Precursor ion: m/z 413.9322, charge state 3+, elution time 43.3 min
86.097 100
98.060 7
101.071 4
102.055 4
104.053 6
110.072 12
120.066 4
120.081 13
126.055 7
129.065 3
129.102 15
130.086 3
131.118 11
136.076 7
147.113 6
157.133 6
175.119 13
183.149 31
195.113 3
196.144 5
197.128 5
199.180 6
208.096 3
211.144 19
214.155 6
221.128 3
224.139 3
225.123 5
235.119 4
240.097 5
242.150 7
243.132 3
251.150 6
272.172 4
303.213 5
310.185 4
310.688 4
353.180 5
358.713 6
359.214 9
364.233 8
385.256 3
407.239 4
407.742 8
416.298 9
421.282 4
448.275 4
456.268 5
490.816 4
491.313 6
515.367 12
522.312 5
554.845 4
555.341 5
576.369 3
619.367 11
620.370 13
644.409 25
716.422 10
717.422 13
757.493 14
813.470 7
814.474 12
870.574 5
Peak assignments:
  147.11 y1
  644.41 y5
  757.49 y6
  242.15 b2
  129.10 y1-H2O
  130.09 y1-NH3
  490.82 y8-H2O 2+
  491.31 y8-NH3 2+
  224.14 b2-H2O
  225.12 b2-NH3
  101.07 a1
  214.16 a2
  86.10 imm L/I
Sequence: QLIQLRDILK, probability 90%
Calculated mass: 1238.7711 Da; Intensity explained: 35%; Cleavages seen: 4 of 9; Observed mass: 1238.775 Da; Residues whose order the peaks leave open: Q1-L2, I3-Q4, R6-L9

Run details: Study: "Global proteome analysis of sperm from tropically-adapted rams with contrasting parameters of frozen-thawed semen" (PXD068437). The specimen is from Ovis aries. The peptides come from proteins digested with trypsin. Spectra from Q Exactive Plus.